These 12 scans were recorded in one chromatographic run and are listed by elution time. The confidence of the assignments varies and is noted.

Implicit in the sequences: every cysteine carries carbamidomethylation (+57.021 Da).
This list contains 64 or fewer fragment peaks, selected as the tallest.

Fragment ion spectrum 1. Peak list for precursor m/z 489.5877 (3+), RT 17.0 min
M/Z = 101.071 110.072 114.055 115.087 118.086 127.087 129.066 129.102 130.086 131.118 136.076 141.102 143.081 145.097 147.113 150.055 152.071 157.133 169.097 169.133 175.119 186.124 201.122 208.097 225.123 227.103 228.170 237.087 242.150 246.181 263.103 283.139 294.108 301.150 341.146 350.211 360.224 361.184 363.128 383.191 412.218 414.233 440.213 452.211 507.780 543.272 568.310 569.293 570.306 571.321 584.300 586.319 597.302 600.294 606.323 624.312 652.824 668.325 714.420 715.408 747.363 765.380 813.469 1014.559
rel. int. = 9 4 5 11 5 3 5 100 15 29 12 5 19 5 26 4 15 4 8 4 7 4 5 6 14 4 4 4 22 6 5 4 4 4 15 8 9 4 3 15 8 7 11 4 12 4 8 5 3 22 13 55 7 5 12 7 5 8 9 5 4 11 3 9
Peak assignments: no ion series assigned
Candidate sequences: unknown

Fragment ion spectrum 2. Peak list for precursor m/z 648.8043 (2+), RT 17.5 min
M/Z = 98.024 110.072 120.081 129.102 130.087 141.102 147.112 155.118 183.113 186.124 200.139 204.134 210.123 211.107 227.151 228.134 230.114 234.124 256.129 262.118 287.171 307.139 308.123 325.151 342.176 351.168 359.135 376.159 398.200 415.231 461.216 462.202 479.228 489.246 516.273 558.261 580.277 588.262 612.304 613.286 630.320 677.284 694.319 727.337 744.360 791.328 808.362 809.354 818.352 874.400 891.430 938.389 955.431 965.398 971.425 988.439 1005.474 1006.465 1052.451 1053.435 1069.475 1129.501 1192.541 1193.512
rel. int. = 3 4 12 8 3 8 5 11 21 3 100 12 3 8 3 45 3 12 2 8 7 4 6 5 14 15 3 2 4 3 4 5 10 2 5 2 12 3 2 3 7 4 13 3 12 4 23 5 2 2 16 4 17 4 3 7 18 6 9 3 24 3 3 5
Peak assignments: 955.43 -> y(8)+ | 1069.48 -> y(9)+ | 228.13 -> b(2)+ | 342.18 -> b(3)+ | 938.39 -> y(8)-NH3+ | 1052.45 -> y(9)-NH3+ | 210.12 -> b(2)-H2O+ | 211.11 -> b(2)-NH3+ | 325.15 -> b(3)-NH3+ | 744.36 -> b(7)-H2O+ | 200.14 -> a(2)+
Candidate sequences:
- NLNSYIGDMNR | 25%
- none of these | 75%

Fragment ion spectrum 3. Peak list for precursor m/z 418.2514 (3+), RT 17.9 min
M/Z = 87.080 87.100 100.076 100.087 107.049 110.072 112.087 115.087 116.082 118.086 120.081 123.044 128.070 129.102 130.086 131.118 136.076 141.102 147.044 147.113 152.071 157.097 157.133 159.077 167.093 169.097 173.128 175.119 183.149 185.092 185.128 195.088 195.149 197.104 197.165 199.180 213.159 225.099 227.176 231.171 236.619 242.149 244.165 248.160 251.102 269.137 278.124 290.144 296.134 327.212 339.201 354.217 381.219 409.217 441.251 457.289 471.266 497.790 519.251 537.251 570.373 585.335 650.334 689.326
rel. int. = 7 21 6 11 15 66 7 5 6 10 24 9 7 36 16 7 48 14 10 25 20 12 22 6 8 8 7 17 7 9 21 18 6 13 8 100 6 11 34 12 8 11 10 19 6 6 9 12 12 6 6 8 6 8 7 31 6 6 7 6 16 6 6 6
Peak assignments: 147.11 -> y(1)+ | 129.10 -> y(1)-H2O+ | 130.09 -> y(1)-NH3+ | 197.10 -> b(2)-NH3+ | 112.09 -> immonium R-NH3
Candidate sequences:
- GRPEIK[Acetyl]AALQK | 45%
- GTIRKTSFLTK picked at isotope +1 | 10%
- none of these | 45%
The evidence is split between these peptides.

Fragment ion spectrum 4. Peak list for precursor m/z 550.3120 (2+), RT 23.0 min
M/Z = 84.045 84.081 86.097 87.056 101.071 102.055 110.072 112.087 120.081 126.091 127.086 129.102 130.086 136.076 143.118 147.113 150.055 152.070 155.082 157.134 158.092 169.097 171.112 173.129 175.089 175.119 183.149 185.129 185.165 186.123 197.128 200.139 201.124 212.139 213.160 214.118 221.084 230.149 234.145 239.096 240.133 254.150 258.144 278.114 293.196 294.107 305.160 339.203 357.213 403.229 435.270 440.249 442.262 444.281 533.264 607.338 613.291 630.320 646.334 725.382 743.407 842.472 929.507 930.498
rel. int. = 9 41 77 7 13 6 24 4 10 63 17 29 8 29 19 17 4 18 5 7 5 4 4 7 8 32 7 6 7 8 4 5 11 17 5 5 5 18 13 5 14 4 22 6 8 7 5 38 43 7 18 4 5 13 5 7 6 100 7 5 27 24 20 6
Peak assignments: 175.12 -> y(1)+ | 533.26 -> y(5)+ | 630.32 -> y(6)+ | 743.41 -> y(7)+ | 842.47 -> y(8)+ | 929.51 -> y(9)+ | 258.14 -> b(2)+ | 357.21 -> b(3)+ | 158.09 -> y(1)-NH3+ | 613.29 -> y(6)-NH3+ | 240.13 -> b(2)-H2O+ | 339.20 -> b(3)-H2O+ | 143.12 -> a(1)+ | 230.15 -> a(2)+ | 127.09 -> internal PG-CO | 155.08 -> internal PG | 185.17 -> internal VL-CO | 213.16 -> internal VL | 254.15 -> internal PGV | 86.10 -> immonium L/I | 112.09 -> immonium R-NH3 | 126.09 -> immonium K(ac)-NH3
Candidate sequences:
- K[Acetyl]SVLPGVSDR | 95%
Precursor mass error: +5.6 ppm
Species: Pseudoramibacter alactolyticus

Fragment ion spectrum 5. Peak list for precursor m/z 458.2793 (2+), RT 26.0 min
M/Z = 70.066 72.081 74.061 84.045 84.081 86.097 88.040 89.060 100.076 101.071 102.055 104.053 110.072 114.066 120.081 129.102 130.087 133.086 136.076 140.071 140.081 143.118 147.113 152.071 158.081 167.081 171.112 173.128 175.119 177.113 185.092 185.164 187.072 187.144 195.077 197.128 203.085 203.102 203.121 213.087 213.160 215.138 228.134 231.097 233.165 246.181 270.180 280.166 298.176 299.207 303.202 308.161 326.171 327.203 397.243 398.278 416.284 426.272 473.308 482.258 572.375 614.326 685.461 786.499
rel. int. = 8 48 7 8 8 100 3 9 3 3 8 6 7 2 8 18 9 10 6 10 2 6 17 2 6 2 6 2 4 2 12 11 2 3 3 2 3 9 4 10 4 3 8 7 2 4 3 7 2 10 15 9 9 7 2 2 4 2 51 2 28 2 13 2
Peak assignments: 147.11 -> y(1)+ | 246.18 -> y(2)+ | 572.38 -> y(6)+ | 685.46 -> y(7)+ | 231.10 -> b(2)+ | 129.10 -> y(1)-H2O+ | 130.09 -> y(1)-NH3+ | 213.09 -> b(2)-H2O+ | 326.17 -> b(3)-H2O+ | 102.06 -> a(1)+ | 203.10 -> a(2)+ | 185.16 -> internal LV-CO | 187.14 -> internal TL-CO | 197.13 -> internal TL-H2O | 213.16 -> internal LV | 215.14 -> internal TL | 327.20 -> internal LAAA | 72.08 -> immonium V | 74.06 -> immonium T | 84.05 -> immonium E-H2O | 84.08 -> immonium K-NH3 | 86.10 -> immonium L/I
Candidate sequences:
- ETLAAALVK | 80%
- none of these | 20%

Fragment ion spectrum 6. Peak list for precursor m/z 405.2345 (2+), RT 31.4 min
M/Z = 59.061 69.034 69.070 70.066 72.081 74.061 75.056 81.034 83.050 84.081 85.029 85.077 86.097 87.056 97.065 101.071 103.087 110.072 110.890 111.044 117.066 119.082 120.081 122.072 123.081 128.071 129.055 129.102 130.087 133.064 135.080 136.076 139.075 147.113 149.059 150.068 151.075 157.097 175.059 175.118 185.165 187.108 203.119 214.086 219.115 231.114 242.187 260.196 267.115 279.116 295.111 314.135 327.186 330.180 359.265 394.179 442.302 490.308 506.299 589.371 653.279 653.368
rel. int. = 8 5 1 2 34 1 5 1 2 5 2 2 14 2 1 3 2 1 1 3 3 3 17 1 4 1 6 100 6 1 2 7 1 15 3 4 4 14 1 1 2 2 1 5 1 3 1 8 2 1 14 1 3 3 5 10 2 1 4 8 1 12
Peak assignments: 147.11 -> y(1)+ | 260.20 -> y(2)+ | 359.27 -> y(3)+ | 506.30 -> y(4)+ | 653.37 -> y(5)+ | 327.19 -> y(5)++ | 157.10 -> b(2)+ | 130.09 -> y(1)-NH3+ | 242.19 -> y(2)-H2O+ | 442.30 -> y(4)-CH4SO+ | 589.37 -> y(5)-CH4SO+ | 129.10 -> a(2)+ | 267.12 -> internal FM[Oxidation]-CO | 295.11 -> internal FM[Oxidation] | 394.18 -> internal VFM[Oxidation] | 72.08 -> immonium V | 84.08 -> immonium K-NH3 | 86.10 -> immonium L/I | 120.08 -> immonium F
Candidate sequences:
- GVFM[Oxidation]VIK | 80%
- none of these | 20%

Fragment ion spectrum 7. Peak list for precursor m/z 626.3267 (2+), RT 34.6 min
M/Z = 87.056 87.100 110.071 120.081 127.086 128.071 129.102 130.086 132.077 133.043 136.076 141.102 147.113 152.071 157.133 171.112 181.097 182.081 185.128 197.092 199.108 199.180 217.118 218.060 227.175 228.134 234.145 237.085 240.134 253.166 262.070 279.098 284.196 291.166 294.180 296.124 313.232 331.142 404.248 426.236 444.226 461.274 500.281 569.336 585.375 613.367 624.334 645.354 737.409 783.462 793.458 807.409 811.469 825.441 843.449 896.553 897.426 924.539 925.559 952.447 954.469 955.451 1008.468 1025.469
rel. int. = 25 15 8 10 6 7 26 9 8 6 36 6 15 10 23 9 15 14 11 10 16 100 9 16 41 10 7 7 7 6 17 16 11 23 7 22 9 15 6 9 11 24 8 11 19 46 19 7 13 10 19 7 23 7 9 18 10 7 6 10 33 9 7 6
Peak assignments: no ion series assigned
Candidate sequences: none found

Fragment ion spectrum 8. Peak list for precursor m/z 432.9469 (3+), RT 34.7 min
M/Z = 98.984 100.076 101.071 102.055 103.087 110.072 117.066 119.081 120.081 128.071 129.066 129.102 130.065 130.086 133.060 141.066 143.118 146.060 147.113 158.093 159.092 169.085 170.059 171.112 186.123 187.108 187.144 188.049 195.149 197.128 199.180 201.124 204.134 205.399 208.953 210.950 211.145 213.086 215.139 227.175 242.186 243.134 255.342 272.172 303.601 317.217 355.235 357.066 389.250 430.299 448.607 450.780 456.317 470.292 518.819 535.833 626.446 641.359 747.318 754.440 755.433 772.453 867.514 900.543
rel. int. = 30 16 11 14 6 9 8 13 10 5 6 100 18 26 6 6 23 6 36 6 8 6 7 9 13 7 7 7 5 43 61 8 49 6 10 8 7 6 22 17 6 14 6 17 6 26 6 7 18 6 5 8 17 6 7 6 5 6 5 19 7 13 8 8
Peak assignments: 147.11 -> y(1)+ | 317.22 -> y(2)+ | 430.30 -> y(3)+ | 535.83 -> y(8)++ | 227.18 -> b(2)+ | 754.44 -> b(6)+ | 867.51 -> b(7)+ | 129.10 -> y(1)-H2O+ | 130.09 -> y(1)-NH3+ | 199.18 -> a(2)+ | 102.06 -> immonium E | 143.12 -> immonium K(ac)
Candidate sequences:
- IIEEIRLLK[Acetyl]K | 70%
- none of these | 30%

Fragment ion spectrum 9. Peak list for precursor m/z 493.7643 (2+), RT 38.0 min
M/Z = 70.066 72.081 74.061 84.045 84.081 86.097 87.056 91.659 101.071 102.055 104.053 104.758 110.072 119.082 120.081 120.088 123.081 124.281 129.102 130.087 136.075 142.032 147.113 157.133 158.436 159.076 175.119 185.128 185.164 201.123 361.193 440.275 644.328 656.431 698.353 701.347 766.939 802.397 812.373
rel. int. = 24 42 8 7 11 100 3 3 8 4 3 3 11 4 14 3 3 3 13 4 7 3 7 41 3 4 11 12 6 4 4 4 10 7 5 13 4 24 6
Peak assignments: 175.12 -> y(1)+ | 361.19 -> y(2)+ | 644.33 -> y(4)+ | 701.35 -> y(5)+ | 802.40 -> y(6)+ | 185.13 -> b(2)+ | 157.13 -> a(2)+ | 159.08 -> internal TG | 70.07 -> immonium P | 74.06 -> immonium T | 86.10 -> immonium L/I
Candidate sequences:
- ALTGPWWR | 80%
- none of these | 20%

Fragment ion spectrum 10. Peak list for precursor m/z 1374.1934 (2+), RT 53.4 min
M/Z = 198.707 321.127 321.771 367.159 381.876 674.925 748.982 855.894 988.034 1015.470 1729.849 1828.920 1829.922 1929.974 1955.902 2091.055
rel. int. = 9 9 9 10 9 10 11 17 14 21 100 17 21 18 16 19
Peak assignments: 1015.47 -> y(8)+ | 1729.85 -> y(16)+ | 1828.92 -> y(17)+ | 2091.06 -> y(19)+ | 1829.92 -> y(17)+ M+1
Candidate sequences:
- VADTNGVYVVPAFTGLGAPHWDAYAR | 60%
- none of these | 40%

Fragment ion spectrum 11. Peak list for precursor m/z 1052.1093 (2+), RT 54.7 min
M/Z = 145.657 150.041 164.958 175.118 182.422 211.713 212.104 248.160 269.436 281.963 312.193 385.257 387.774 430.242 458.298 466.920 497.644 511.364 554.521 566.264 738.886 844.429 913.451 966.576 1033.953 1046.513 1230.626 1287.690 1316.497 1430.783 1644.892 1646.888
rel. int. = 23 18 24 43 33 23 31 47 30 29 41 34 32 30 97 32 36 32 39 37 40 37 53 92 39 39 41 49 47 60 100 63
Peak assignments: no ion series assigned
Candidate sequences: not identified

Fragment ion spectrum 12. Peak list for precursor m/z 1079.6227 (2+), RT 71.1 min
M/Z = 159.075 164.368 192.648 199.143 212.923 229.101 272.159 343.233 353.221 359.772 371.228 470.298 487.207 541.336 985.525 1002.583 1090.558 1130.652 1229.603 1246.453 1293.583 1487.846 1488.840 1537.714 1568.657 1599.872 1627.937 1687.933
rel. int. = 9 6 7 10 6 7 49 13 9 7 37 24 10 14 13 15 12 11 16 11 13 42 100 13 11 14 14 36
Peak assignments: no ion series assigned
Candidate sequences: unidentified

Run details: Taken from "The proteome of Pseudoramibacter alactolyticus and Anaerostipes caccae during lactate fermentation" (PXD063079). Species listed for the study: Anaerostipes caccae and Pseudoramibacter alactolyticus. Sample conditions: material: cells; time: mid-exponential phase. Enzyme used for proteolysis: trypsin. Mass spectrometer Q Exactive, fragmentation HCD.